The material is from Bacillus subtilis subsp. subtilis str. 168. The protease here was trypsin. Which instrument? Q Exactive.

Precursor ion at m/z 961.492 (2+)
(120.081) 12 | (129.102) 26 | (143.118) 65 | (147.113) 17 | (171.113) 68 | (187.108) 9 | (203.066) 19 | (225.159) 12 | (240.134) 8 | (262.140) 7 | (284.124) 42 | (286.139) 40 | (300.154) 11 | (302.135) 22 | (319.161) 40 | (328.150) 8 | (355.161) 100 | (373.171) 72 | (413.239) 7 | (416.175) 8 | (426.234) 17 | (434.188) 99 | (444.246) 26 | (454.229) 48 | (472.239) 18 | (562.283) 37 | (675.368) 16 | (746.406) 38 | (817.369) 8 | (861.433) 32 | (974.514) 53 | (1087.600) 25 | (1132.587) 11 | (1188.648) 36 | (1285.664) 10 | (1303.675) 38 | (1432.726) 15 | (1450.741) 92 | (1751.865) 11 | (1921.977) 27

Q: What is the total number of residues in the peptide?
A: A total of 18 residues.

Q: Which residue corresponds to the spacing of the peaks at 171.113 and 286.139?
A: That is a gap of 115.026, so it matches aspartate (D) (residue mass 115.027).

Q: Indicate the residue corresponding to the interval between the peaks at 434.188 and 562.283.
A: Observed difference: 128.095. Matching residue: lysine (K). Residue mass: 128.095.

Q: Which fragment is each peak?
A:
  147.11 y1
  262.14 y2
  319.16 y3
  434.19 y4
  562.28 y5
  675.37 y6
  746.41 y7
  861.43 y8
  974.51 y9
  1087.60 y10
  1188.65 y11
  1303.68 y12
  1450.74 y13
  1751.87 y16
  171.11 b2
  286.14 b3
  373.17 b4
  472.24 b5
  129.10 y1-H2O
  302.14 y3-NH3
  416.18 y4-H2O
  1285.66 y12-H2O
  1432.73 y13-H2O
  355.16 b4-H2O
  454.23 b5-H2O
  817.37 b8-H2O
  143.12 a2
  444.25 a5
  1921.98 precursor
  187.11 internal SV
  203.07 internal DS
  300.15 internal LDA
  413.24 internal ILDA
  120.08 imm F

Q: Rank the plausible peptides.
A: AVDSVFDTILDALKN(deam)GDK (0.99)

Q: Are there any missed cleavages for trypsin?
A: Yes, 1; the enzyme did not cut after K14.